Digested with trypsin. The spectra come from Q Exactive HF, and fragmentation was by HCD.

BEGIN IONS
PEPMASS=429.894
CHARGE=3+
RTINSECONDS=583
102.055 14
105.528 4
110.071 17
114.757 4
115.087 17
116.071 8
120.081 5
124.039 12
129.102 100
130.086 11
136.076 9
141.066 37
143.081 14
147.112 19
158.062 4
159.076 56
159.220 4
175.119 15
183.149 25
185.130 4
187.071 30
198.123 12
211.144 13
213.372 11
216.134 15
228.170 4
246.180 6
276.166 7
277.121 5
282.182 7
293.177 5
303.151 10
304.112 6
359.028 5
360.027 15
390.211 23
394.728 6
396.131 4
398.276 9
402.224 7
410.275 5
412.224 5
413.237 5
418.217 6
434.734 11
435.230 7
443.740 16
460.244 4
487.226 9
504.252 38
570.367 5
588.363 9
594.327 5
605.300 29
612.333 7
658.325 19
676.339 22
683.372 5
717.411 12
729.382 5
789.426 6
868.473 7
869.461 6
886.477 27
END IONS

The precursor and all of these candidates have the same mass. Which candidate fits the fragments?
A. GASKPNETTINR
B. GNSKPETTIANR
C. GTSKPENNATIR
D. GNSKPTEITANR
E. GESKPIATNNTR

E.

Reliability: secure
Peak labels: 175.119 y(1) | 276.166 y(2) | 390.211 y(3) | 504.252 y(4) | 605.300 y(5) | 303.151 y(5)²⁺ | 676.339 y(6) | 789.426 y(7) | 886.477 y(8) | 443.740 y(8)²⁺ | 187.071 b(2) | 612.333 b(6) | 683.372 b(7) | 487.226 y(4)-NH3 | 658.325 y(6)-H2O | 868.473 y(8)-H2O | 434.734 y(8)-H2O²⁺ | 435.230 y(8)-NH3²⁺ | 594.327 b(6)-H2O | 159.076 a(2) | 183.149 internal PI-CO | 185.130 internal IA | 198.123 internal SK-H2O | 211.144 internal PI | 216.134 internal SK | 282.182 internal PIA | 410.275 internal KPIA | 102.055 imm(E)